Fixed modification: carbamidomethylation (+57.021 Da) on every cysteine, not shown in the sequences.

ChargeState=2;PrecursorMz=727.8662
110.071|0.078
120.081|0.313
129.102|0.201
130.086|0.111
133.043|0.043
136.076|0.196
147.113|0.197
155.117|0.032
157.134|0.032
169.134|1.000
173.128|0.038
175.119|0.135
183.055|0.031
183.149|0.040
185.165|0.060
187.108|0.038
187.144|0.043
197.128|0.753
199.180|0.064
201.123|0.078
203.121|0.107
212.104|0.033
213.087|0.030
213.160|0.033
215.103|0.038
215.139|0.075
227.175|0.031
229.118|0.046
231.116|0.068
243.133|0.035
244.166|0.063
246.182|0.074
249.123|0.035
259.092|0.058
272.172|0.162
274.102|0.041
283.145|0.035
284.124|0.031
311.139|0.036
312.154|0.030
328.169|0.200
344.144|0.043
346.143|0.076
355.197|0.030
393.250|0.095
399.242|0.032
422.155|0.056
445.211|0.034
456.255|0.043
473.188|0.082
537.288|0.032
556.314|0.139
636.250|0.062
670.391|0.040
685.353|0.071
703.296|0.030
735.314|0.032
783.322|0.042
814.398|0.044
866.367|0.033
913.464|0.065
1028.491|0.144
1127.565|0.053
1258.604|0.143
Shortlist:
  PVMVDVEEYFVK, probability 99%
Elemental formula: C68H103N13O20S
Calculated mass: 1453.7163 Da
Explained intensity: 74%
Bond coverage: 10 of 11
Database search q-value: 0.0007
Labelled peaks: 169.134 a2; 197.128 b2; 120.081 F immonium; 129.102 y1-H2O; 328.169 b3; 147.113 y1; 136.076 Y immonium; 1028.491 y8; 1258.604 y10; 556.314 y4; 130.086 y1-NH3; 203.121 int(VM-CO); 393.250 y3; 473.188 int(DVEE); 201.123 int(VE-CO); 346.143 int(MVD); 246.182 y2; 685.353 y5; 231.116 int(VM); 913.464 y7; 259.092 int(EE); 422.155 int(EEY); 1127.565 y9; 229.118 int(VE); 814.398 y6; 344.144 int(DVE); 187.108 int(VD-CO); 215.103 int(VD); 311.139 int(YF); 283.145 int(YF-CO); 445.211 int(VMVD)

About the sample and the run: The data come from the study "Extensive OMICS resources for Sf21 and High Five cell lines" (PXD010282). Species in the dataset: Spodoptera frugiperda and Trichoplusia ni. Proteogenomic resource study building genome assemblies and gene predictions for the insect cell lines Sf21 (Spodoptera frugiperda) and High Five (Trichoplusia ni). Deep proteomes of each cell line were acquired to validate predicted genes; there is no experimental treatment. Experimental condition: strain: Sf21; material: cells; extract: tryptic peptides, high pH reversed-phase prefractionated; method: MaxQuant Andromeda peak list, HCD FTMS. The protein sample was treated with trypsin for digestion. Note that fragments of known charge are reported as if singly charged.